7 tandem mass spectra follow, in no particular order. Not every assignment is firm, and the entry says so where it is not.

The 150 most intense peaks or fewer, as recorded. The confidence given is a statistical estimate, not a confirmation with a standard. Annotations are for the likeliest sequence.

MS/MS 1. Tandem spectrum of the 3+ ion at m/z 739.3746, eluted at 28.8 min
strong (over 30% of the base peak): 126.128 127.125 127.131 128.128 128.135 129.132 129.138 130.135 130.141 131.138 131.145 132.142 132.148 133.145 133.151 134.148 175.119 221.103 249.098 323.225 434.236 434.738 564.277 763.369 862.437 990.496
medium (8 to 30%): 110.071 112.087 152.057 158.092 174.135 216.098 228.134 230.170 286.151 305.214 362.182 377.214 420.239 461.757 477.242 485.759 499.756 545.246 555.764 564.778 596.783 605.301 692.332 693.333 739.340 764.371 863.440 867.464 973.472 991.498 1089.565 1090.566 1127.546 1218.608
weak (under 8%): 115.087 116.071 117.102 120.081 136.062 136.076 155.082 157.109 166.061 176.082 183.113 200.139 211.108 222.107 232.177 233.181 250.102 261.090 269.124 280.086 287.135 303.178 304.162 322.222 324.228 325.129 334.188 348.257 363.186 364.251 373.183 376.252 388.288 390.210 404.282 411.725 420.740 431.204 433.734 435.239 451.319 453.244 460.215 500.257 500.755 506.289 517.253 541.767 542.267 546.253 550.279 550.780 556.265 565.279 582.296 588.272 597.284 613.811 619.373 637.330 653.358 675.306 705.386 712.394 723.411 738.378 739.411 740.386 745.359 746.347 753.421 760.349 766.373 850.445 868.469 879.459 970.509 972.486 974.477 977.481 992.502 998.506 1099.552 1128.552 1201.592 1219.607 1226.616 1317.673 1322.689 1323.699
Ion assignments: y1 +R at 175.119; y2 +Q at 303.178; y3 +S at 390.210; y4 +S at 477.242; y5 +Q at 605.301; y6 +S at 692.332; y7 +A at 763.369; y8 +V at 862.437; y9 +Q at 990.496; y10 +V at 1089.565; y11 +E at 1218.608; b4 at 753.421; b4++ at 377.214; b5 +N at 867.464; b5++ at 434.236; b6 +M at 998.506; b6++ at 499.756; b7 +E at 1127.546; b7++ at 564.277; b8 +V at 1226.616; b8++ at 613.811; y1-H2O at 157.109; y1-NH3 at 158.092; y2-NH3 at 286.151; y3-NH3 at 373.183; y4-NH3 at 460.215; y5-NH3 at 588.272; y6-NH3 at 675.306; y7-H2O at 745.359; y7-NH3 at 746.347; y9-H2O at 972.486; y9-NH3 at 973.472; b5-NH3 at 850.445; b7-NH3++ at 555.764; a6 at 970.509; a7 at 1099.552; internal VQ-CO at 200.139; internal SQ at 216.098; internal VQ at 228.134; internal ME at 261.090; internal ASQ-H2O at 269.124; internal ASQ at 287.135; H immonium at 110.071; R-NH3 immonium at 112.087; tag ion at 305.214; tag reporter at 126.128; tag reporter at 127.125; tag reporter at 127.131; tag reporter at 128.128; tag reporter at 128.135; tag reporter at 129.132; tag reporter at 129.138; tag reporter at 130.135; tag reporter at 130.141; tag reporter at 131.138; tag reporter at 131.145; tag reporter at 132.142; tag reporter at 132.148; tag reporter at 133.145; tag reporter at 133.151; tag reporter at 134.148; b5++ isotope at 434.738; b5++ 2nd isotope at 435.239; b6++ isotope at 500.257; b6++ 2nd isotope at 500.755; b7-NH3++ isotope at 556.265; b7++ isotope at 564.778; b7++ 2nd isotope at 565.279; y6 isotope at 693.333; y7 isotope at 764.371; y8 isotope at 863.440; b5 isotope at 868.469; y9-NH3 isotope at 974.477; y9 isotope at 991.498; y9 2nd isotope at 992.502; y10 isotope at 1090.566; b7 isotope at 1128.552; y11 isotope at 1219.607
ID: (+304.21)-Q(-17.03)HLSNMEVQVASQSSQR - moderate, 65%; (+304.21)-QHLSN(-17.03)MEVQVASQSSQR - very weak, 5%
Measured neutral mass: 2215.102 Da

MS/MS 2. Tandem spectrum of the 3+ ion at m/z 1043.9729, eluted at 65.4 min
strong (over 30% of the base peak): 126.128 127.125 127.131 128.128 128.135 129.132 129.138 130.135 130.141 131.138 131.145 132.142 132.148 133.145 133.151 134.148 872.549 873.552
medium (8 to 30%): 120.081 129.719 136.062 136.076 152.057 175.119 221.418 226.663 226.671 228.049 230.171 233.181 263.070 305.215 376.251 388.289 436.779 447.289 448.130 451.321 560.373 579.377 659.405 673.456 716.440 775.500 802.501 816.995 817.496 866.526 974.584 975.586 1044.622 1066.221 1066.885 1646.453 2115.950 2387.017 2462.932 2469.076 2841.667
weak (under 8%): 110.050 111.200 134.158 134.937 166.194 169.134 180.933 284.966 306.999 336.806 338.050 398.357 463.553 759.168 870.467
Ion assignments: y1 +K(+304.21) at 451.321; y3 +GA at 579.377; y5 +PV at 775.500; y6 +P at 872.549; y6++ at 436.779; b1 +(+304.21)-A at 376.251; b2 +A at 447.289; b3 +I at 560.373; b4 +L at 673.456; b5 +E at 802.501; b7 +TA at 974.584; b10++ +PK(+304.21)E at 816.995; b11++ +V at 866.526; internal PK(+304.21)E at 659.405; tag ion at 305.215; tag reporter at 126.128; tag reporter at 127.125; tag reporter at 127.131; tag reporter at 128.128; tag reporter at 128.135; tag reporter at 129.132; tag reporter at 129.138; tag reporter at 130.135; tag reporter at 130.141; tag reporter at 131.138; tag reporter at 131.145; tag reporter at 132.142; tag reporter at 132.148; tag reporter at 133.145; tag reporter at 133.151; tag reporter at 134.148; tag reporter at 134.158; b10++ isotope at 817.496; y6 isotope at 873.552; b7 isotope at 975.586
ID: (+304.21)-AAILETAPK(+304.21)EVPMVVVPPVGAK(+304.21) isolated at M+1 - very strong, 99%
Monoisotopic mass: 3127.8865 Da
Cleavages seen: 12 of 21
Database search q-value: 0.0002
Measured neutral mass: 3128.897 Da (M+1 peak)

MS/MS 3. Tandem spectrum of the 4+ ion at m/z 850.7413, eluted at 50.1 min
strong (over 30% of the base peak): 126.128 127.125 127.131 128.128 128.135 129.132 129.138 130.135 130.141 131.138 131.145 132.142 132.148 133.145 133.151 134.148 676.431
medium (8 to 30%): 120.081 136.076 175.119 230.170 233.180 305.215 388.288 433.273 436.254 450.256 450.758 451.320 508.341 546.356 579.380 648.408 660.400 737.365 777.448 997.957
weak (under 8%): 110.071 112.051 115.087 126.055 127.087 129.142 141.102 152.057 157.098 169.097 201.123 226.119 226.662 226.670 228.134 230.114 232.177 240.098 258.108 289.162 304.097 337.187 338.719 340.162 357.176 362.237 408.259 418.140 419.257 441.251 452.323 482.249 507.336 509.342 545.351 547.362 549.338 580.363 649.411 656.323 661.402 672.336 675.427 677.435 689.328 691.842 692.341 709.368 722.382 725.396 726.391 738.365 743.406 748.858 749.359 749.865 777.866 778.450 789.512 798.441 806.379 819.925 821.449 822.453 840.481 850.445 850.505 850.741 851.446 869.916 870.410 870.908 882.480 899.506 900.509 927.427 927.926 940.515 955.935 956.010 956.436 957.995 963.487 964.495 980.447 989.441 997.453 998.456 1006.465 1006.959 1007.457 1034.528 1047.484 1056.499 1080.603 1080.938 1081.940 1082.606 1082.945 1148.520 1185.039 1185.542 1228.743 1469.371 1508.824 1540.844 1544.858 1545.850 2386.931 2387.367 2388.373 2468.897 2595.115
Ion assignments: y1 +K(+304.21) at 451.320; y2 +E at 580.363; y5 +SEK(+304.21) at 1228.743; b1 +(+304.21)-M at 436.254; b2 +L at 549.338; b3 +V at 648.408; b4 +E at 777.448; b5 +Y at 940.515; a1 at 408.259; Y immonium at 136.076; tag ion at 305.215; tag reporter at 126.128; tag reporter at 127.125; tag reporter at 127.131; tag reporter at 128.128; tag reporter at 128.135; tag reporter at 129.132; tag reporter at 129.138; tag reporter at 129.142; tag reporter at 130.135; tag reporter at 130.141; tag reporter at 131.138; tag reporter at 131.145; tag reporter at 132.142; tag reporter at 132.148; tag reporter at 133.145; tag reporter at 133.151; tag reporter at 134.148; y1 isotope at 452.323; b3 isotope at 649.411; b4 isotope at 778.450
ID: (+304.21)-MLVEYTQNQK(+304.21)DVLSEK(+304.21)EK(+304.21) isolated at M+1 - moderate, 80%; (+304.21)-MLVEYTQN(+0.98)QK(+304.21)DVLSEK(+304.21)EK(+304.21) - very weak, 5%
Measured neutral mass: 3398.936 Da (M+1 peak)

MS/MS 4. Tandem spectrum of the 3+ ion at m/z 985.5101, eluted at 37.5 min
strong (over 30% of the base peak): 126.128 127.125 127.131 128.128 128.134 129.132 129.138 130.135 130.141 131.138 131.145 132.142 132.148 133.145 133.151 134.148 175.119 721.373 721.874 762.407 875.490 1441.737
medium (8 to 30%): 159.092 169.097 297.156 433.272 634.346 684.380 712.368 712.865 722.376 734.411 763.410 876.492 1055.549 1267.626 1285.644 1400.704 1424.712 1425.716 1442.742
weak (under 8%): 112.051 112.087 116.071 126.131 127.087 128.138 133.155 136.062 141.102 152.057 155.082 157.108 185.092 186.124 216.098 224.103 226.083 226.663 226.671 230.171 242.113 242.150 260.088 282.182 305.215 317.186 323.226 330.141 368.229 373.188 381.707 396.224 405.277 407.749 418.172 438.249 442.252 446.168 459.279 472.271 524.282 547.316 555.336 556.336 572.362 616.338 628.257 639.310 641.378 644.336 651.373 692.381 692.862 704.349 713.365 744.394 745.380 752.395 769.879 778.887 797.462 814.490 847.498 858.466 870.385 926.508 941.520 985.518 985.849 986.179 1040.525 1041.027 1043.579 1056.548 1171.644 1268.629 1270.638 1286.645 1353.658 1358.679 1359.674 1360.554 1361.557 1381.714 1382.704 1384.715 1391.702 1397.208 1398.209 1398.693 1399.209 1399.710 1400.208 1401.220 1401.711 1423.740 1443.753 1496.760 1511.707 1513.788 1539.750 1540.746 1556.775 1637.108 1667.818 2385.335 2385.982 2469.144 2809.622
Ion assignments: y1 +R at 175.119; y3 +QR at 459.279; y4 +I at 572.362; y6 +LE at 814.490; y6++ at 407.749; y7++ +E at 472.271; y10++ +SQE at 644.336; y11 +P at 1384.715; y11++ at 692.862; y12 +G at 1441.737; y12++ at 721.373; y13 +N(+0.98) at 1556.775; y13++ at 778.887; y18++ at 1040.525; b1 +(+304.21)-Q at 433.272; b2 +N at 547.316; b3 +S at 634.346; b4 +Q at 762.407; b5 +L at 875.490; b7 +PA at 1043.579; b8 +Q at 1171.644; b11 +VQN(+0.98) at 1513.788; y1-H2O at 157.108; y3-NH3 at 442.252; y4-NH3 at 555.336; y5-NH3 at 684.380; y6-NH3 at 797.462; y7-NH3 at 926.508; y8-NH3 at 1055.549; y10-NH3 at 1270.638; y12-H2O at 1423.740; y12-NH3 at 1424.712; y12-H2O++ at 712.368; y12-NH3++ at 712.865; y13-NH3 at 1539.750; y13-H2O++ at 769.879; b3-H2O at 616.338; b4-H2O at 744.394; b4-NH3 at 745.380; b5-NH3 at 858.466; b11-NH3 at 1496.760; a1 at 405.277; a4 at 734.411; a5 at 847.498; precursor+++ at 985.518; internal GP-CO at 127.087; internal PA-CO at 141.102; internal GP at 155.082; internal PA at 169.097; internal PS at 185.092; internal SQ at 216.098; internal GPS-H2O at 224.103; internal GPS at 242.113; internal QL at 242.150; internal LPA at 282.182; internal PAQ at 297.156; internal NSQ at 330.141; internal PAQV at 396.224; internal PAQVQ at 524.282; internal PAQVQN(+0.98) at 639.310; R-NH3 immonium at 112.087; tag ion at 305.215; tag reporter at 126.128; tag reporter at 126.131; tag reporter at 127.125; tag reporter at 127.131; tag reporter at 128.128; tag reporter at 128.134; tag reporter at 128.138; tag reporter at 129.132; tag reporter at 129.138; tag reporter at 130.135; tag reporter at 130.141; tag reporter at 131.138; tag reporter at 131.145; tag reporter at 132.142; tag reporter at 132.148; tag reporter at 133.145; tag reporter at 133.151; tag reporter at 133.155; tag reporter at 134.148; y4-NH3 isotope at 556.336; y12-NH3++ isotope at 713.365; y12++ isotope at 721.874; y12++ 2nd isotope at 722.376; b4 isotope at 763.410; b5 isotope at 876.492; precursor+++ isotope at 985.849; precursor+++ 2nd isotope at 986.179; y18++ isotope at 1041.027; y8-NH3 isotope at 1056.548; y12-NH3 isotope at 1425.716; y12 isotope at 1442.742; y12 2nd isotope at 1443.753; y13-NH3 isotope at 1540.746
ID: (+304.21)-QNSQLPAQVQN(+0.98)GPSQEELEIQRR - very strong, 99%
Monoisotopic mass: 2953.5178 Da
Cleavages seen: 16 of 22
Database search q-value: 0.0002
Measured neutral mass: 2953.508 Da

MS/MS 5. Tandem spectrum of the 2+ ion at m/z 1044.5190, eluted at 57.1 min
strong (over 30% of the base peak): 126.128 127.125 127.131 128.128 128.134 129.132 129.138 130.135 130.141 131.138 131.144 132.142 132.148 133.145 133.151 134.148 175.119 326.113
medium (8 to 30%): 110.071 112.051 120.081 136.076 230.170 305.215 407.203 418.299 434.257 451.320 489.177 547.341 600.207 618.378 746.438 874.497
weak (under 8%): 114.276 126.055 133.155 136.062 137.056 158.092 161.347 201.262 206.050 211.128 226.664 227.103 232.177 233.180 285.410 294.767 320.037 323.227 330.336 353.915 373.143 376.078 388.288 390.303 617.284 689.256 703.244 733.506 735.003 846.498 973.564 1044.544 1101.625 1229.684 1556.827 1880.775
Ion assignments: y1 +R at 175.119; y2 +C(+47.98) at 326.113; y3 +Y at 489.177; y5 +AE at 689.256; b1 +(+304.21)-E at 434.257; b2 +L at 547.341; b3 +A at 618.378; b4 +Q at 746.438; b5 +Q at 874.497; b6 +V at 973.564; b7 +Q at 1101.625; b8 +Q at 1229.684; y1-NH3 at 158.092; y4-H2O at 600.207; a5 at 846.498; Y immonium at 136.076; tag ion at 305.215; tag reporter at 126.128; tag reporter at 127.125; tag reporter at 127.131; tag reporter at 128.128; tag reporter at 128.134; tag reporter at 129.132; tag reporter at 129.138; tag reporter at 130.135; tag reporter at 130.141; tag reporter at 131.138; tag reporter at 131.144; tag reporter at 132.142; tag reporter at 132.148; tag reporter at 133.145; tag reporter at 133.151; tag reporter at 133.155; tag reporter at 134.148
ID: (+304.21)-ELAQQVQQVAAEYC(+47.98)R - strong, 90%
Monoisotopic mass: 2087.0278 Da
Cleavages seen: 12 of 14
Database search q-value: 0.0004
Measured neutral mass: 2087.023 Da

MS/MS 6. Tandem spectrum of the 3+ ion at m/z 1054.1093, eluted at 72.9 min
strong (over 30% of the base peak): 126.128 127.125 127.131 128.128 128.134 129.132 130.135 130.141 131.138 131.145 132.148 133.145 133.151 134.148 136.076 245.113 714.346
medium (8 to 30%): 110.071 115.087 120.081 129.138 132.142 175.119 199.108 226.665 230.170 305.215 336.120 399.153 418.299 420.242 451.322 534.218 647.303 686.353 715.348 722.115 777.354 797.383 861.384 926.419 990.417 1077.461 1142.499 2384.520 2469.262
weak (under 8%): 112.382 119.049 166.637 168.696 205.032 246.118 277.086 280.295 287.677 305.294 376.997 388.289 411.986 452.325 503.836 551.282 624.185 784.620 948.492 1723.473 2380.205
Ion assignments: y2 +PE at 245.113; b1 +(+304.21)-D at 420.242; b2 +M at 551.282; b3 +Y at 714.346; b4 +M(+15.99) at 861.384; b5 +E at 990.417; b6 +S at 1077.461; b4-CH4SO at 797.383; b5-CH4SO at 926.419; b7-CH4SO at 1142.499; a3 at 686.353; internal DGY at 336.120; internal PEN(+0.98)G at 399.153; Y immonium at 136.076; tag ion at 305.215; tag reporter at 126.128; tag reporter at 127.125; tag reporter at 127.131; tag reporter at 128.128; tag reporter at 128.134; tag reporter at 129.132; tag reporter at 129.138; tag reporter at 130.135; tag reporter at 130.141; tag reporter at 131.138; tag reporter at 131.145; tag reporter at 132.142; tag reporter at 132.148; tag reporter at 133.145; tag reporter at 133.151; tag reporter at 134.148; y2 isotope at 246.118; b3 isotope at 715.348
ID: (+304.21)-DMYM(+15.99)ESEGGDGYLAPEN(+0.98)GYLMEAAPE - strong, 85%; (+304.21)-DMYM(+15.99)ESEGGDGYLAPENGYLMEAAPE isolated at M+1 - very weak, 5%
Monoisotopic mass: 3159.3207 Da
Cleavages seen: 7 of 25
Measured neutral mass: 3159.306 Da

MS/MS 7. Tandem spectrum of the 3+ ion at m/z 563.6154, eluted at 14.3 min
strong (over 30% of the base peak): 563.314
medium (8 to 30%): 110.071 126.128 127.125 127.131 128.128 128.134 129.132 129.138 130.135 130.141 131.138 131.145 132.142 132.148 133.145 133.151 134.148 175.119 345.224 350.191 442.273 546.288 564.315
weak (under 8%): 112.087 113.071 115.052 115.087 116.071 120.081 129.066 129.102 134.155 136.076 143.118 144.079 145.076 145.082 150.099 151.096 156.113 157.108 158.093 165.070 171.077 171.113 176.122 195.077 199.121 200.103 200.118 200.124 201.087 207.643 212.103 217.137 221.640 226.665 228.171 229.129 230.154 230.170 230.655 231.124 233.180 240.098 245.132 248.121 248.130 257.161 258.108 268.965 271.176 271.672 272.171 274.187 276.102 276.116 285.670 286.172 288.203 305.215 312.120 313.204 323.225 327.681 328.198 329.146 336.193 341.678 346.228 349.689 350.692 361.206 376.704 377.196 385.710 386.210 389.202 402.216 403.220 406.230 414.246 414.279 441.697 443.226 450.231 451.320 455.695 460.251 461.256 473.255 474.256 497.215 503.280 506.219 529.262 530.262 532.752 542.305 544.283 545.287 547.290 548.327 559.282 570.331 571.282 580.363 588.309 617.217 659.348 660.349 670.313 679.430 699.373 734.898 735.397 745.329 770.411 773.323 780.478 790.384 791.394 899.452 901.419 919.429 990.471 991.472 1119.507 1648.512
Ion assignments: y1 +R at 175.119; y2 +V at 274.187; y3 +A at 345.224; y4 +N(+0.98) at 460.251; y5 +Q at 588.309; y6 +A at 659.348; y7 +M at 790.384; y8 +E at 919.429; y9 +A at 990.471; y10 +E at 1119.507; b1 +(+304.21)-H at 442.273; b1++ at 221.640; b2 +Q at 570.331; b2++ at 285.670; b3 +E at 699.373; b3++ at 350.191; b4 +A at 770.411; b4++ at 385.710; b5 +E at 899.452; b5++ at 450.231; y1-H2O at 157.108; y1-NH3 at 158.093; y2-NH3 at 257.161; y3-NH3 at 328.198; y4-NH3 at 443.226; y5-NH3 at 571.282; y8-H2O at 901.419; b3-NH3++ at 341.678; b4-H2O++ at 376.704; b4-NH3++ at 377.196; a1 at 414.279; internal AV-CO at 143.118; internal AV at 171.113; internal AQ at 200.103; internal EA at 201.087; internal QE-H2O at 240.098; internal QE at 258.108; internal QEA at 329.146; H immonium at 110.071; R-NH3 immonium at 112.087; tag ion at 305.215; tag reporter at 126.128; tag reporter at 127.125; tag reporter at 127.131; tag reporter at 128.128; tag reporter at 128.134; tag reporter at 129.132; tag reporter at 129.138; tag reporter at 130.135; tag reporter at 130.141; tag reporter at 131.138; tag reporter at 131.145; tag reporter at 132.142; tag reporter at 132.148; tag reporter at 133.145; tag reporter at 133.151; tag reporter at 134.148; tag reporter at 134.155; y1 isotope at 176.122; b2++ isotope at 286.172; y3 isotope at 346.228; b3++ isotope at 350.692; b4++ isotope at 386.210; y4 isotope at 461.256; y6 isotope at 660.349; y7 isotope at 791.394; y9 isotope at 991.472
ID: (+304.21)-HQEAEMAQN(+0.98)AVR - very strong, 99%
Monoisotopic mass: 1687.8273 Da
Cleavages seen: 11 of 11
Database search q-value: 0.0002
Measured neutral mass: 1687.824 Da

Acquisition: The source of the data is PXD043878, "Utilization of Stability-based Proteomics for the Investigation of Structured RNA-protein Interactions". The sample originates from Homo sapiens. LNCaP nuclear lysates treated with RNA ligands; SPROX, TPP or triple helix pulldown; iFASP digestion, TMT 16-plex labelling, offline C18 cleanup; LC-MS/MS on Orbitrap Exploris 480. Conditions of this sample: strain: LNCaP; material: nuclear lysate. Protease: trypsin. Data were collected with HCD fragmentation on Orbitrap Exploris 480.